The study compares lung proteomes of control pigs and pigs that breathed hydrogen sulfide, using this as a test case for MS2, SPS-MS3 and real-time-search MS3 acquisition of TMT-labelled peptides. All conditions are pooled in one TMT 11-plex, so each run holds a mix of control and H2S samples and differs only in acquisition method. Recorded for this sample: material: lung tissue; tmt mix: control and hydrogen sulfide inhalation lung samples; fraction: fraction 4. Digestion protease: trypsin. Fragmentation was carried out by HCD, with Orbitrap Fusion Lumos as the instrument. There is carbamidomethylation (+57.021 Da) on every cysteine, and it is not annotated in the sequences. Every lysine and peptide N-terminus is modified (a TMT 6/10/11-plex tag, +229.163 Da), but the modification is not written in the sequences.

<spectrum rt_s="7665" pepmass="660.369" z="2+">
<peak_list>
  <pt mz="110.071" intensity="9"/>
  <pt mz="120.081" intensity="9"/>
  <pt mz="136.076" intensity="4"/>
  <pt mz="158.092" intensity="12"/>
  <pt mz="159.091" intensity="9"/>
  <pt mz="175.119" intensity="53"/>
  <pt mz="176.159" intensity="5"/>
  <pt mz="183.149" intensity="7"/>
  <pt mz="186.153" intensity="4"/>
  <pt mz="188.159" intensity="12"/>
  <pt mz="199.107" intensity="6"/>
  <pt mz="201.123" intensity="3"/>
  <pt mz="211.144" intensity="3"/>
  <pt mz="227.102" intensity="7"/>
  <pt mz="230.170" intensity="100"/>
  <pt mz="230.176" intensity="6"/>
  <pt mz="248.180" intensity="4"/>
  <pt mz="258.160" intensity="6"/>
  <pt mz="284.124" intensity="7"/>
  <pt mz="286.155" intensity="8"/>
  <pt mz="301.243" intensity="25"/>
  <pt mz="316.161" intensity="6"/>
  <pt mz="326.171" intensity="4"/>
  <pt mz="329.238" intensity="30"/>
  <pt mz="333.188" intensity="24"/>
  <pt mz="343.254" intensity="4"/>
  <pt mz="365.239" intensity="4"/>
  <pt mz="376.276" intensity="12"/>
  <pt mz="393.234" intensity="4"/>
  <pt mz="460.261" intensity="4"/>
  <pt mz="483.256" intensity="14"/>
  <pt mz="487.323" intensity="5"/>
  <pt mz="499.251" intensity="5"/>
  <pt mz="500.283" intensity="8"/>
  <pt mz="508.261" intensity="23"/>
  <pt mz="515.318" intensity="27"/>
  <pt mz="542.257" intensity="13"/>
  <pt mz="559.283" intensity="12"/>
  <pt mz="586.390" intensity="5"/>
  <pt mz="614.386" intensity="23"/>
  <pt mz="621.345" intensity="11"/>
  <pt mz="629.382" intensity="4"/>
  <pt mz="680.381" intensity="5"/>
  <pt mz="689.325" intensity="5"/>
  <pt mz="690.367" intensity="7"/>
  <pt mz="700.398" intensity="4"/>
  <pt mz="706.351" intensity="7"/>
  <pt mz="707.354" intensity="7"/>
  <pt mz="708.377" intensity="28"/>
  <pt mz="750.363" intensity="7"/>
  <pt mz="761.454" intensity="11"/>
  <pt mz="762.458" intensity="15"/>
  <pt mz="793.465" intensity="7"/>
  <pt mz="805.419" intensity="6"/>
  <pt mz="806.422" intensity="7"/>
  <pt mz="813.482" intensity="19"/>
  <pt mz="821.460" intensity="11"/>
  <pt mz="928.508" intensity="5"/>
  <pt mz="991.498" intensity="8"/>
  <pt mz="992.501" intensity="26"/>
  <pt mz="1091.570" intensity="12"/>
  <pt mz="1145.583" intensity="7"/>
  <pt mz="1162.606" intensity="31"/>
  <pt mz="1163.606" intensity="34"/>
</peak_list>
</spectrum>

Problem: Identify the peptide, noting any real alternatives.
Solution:
#1 VWVFPEGTR	99%

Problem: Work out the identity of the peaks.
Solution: 175.119 [y1]; 333.188 [y3]; 559.283 [y5]; 706.351 [y6]; 805.419 [y7]; 991.498 [y8]; 329.238 [b1]; 515.318 [b2]; 614.386 [b3]; 761.454 [b4]; 158.092 [y1-NH3]; 316.161 [y3-NH3]; 542.257 [y5-NH3]; 689.325 [y6-NH3]; 301.243 [a1]; 487.323 [a2]; 586.390 [a3]; 284.124 [int(PEG)]; 120.081 [immonium F]; 159.091 [immonium W]; 230.170 [cleaved tag]
Probably co-isolated: YDLSLPLDR [z=2] - 500.283 [y4]; 508.261 [b2]; 621.345 [b3]; 700.398 [y6]; 708.377 [b4]; 813.482 [y7]; 821.460 [b5]; 928.508 [y8]